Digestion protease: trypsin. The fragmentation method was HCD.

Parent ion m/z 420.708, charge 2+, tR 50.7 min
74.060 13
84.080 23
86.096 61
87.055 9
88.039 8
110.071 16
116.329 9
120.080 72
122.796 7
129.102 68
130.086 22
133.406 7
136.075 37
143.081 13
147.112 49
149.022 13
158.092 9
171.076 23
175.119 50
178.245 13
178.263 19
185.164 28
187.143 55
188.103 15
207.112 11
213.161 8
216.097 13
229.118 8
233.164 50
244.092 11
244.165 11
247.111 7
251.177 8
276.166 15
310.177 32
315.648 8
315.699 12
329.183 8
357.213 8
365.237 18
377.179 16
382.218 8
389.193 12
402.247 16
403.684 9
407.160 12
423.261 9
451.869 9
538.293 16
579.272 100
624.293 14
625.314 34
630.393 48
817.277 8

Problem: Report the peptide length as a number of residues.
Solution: It contains 7 residues.

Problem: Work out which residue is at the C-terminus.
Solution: Lysine (K)

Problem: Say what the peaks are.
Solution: 147.112 y1 +K | 310.177 y2 +Y | 423.261 y3 +L | 538.293 y4 +D | 625.314 y5 +S | 216.097 b2 +NT | 129.102 y1-H2O | 130.086 y1-NH3 | 87.055 a1 | 188.103 a2 | 74.060 immonium T | 84.080 immonium K-NH3 | 86.096 immonium L/I | 88.039 immonium D | 136.075 immonium Y

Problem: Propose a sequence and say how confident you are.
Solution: NTSDLYK, 98%

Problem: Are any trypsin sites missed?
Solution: Missed cleavages: none.

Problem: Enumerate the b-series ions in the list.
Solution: b2.